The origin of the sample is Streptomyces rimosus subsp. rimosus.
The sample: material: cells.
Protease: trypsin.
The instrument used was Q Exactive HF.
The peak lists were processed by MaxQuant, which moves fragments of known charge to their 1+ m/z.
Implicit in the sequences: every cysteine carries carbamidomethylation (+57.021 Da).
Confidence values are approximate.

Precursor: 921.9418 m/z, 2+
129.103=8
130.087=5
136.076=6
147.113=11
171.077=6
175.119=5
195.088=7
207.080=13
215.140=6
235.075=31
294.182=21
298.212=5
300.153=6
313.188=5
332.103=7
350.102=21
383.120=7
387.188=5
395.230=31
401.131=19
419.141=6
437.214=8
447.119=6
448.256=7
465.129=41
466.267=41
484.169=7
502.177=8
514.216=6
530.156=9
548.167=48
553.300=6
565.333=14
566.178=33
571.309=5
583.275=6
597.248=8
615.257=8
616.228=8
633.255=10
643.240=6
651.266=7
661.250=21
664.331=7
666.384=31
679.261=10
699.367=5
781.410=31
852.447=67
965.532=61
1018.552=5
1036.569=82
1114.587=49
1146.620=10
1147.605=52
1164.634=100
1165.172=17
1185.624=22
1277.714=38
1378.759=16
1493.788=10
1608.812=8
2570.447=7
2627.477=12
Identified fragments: y11 at 1164.63, y10 at 1036.57, y8 at 852.45, y9 at 965.53, y11-NH3 at 1147.61, b5-H2O at 548.17, y4 at 466.27, b4 at 465.13, y12 at 1277.71, b5 at 566.18, b2 at 235.08, y6 at 666.38, y3 at 395.23, y7 at 781.41, y2 at 294.18, b6-H2O at 661.25, b3 at 350.10, b4-CH4SO at 401.13, y13 at 1378.76, y5 at 565.33, a2 at 207.08, y1 at 147.11, y14 at 1493.79, y11-H2O at 1146.62, b6 at 679.26, y15 at 1608.81, b5-CH4SO at 502.18, y1-H2O at 129.10, a6 at 651.27, y4-H2O at 448.26, int. TI at 215.14, b2-CH4SO at 171.08, b4-H2O at 447.12, int. SDDT at 419.14, int. ADTV at 387.19, y10-H2O at 1018.55, y1-NH3 at 130.09, int. IQA at 313.19
Potential peptides:
* M(ox)SDDTIQALADTVATFK - very high
PTMs: oxidation on M1
Calculated monoisotopic mass: 1841.8717 Da
Error: -1.4 ppm
Explained intensity: 79%
Backbone bonds with an ion: 15 of 16
Protein: ATP synthase subunit alpha (atpA, A0ABY3Z0A8)
Residues: 493-509
Taxon: Streptomyces rimosus
Measured neutral mass: 1841.869 Da
Stretches of unproven order: M1-S2